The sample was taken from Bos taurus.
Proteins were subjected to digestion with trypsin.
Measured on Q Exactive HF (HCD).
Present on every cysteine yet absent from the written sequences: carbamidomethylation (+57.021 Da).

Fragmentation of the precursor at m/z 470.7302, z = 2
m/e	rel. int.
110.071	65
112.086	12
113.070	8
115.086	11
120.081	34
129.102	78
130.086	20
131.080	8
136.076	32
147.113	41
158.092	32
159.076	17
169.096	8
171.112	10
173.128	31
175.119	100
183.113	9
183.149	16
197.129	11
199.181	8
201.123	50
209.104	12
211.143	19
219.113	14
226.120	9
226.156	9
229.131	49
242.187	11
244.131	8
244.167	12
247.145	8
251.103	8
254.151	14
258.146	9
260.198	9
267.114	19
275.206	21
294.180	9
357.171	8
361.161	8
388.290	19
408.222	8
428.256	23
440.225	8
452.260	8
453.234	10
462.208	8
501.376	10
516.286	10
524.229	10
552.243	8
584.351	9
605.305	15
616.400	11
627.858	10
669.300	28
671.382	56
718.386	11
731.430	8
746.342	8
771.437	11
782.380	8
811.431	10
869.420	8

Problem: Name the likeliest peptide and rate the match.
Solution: ASLNM[Oxidation]FNK
How sure: near certain, 99%

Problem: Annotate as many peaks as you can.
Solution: 120.081 (F immonium) | 129.102 (y1-H2O) | 130.086 (y1-NH3) | 131.080 (a2) | 147.113 (y1) | 159.076 (b2) | 244.131 (y2-NH3) | 244.167 (a3) | 254.151 (b3-H2O) | 408.222 (y3) | 605.305 (y5-CH4SO) | 669.300 (y5) | 718.386 (y6-CH4SO) | 782.380 (y6) | 869.420 (y7)

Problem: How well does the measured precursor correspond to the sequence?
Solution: -2.7 ppm, based on a calculated m/z of 470.7315.

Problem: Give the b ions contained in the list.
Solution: b2.